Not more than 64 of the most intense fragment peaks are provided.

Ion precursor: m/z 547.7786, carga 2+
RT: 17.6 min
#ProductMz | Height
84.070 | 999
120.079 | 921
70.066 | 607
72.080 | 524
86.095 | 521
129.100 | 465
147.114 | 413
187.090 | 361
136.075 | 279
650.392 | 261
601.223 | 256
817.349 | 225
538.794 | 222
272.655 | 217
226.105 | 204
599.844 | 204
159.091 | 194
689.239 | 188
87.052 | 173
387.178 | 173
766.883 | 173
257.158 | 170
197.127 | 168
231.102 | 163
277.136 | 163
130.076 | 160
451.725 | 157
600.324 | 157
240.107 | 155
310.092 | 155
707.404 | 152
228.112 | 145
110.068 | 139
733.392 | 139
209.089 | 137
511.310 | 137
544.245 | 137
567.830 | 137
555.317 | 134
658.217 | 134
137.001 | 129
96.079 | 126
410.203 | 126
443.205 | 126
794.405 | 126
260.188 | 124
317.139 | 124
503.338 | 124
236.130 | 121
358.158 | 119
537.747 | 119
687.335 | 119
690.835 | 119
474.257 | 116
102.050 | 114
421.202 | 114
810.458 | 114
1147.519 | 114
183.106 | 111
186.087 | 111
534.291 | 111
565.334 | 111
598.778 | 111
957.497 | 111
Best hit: EEWFDKLK (prob. 80%) or another sequence or form (prob. 20%)
Fragment annotation:
86.10: immonium L/I
120.08: immonium F
129.10: y1-18
147.11: y1
159.09: immonium W
231.10: a2
260.19: y2
474.26: y7-18(2+)
503.34: y4
538.79: precursor-18(2+)
650.39: y5
689.24: b5-18
817.35: b6-18

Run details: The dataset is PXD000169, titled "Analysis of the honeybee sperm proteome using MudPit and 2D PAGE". organism=Apis mellifera. Sample details: material: sperm; time: adult male, 2-3 weeks after emergence; method: MudPIT, strong cation exchange then C18, Agilent QTOF. Proteolysis was carried out with trypsin.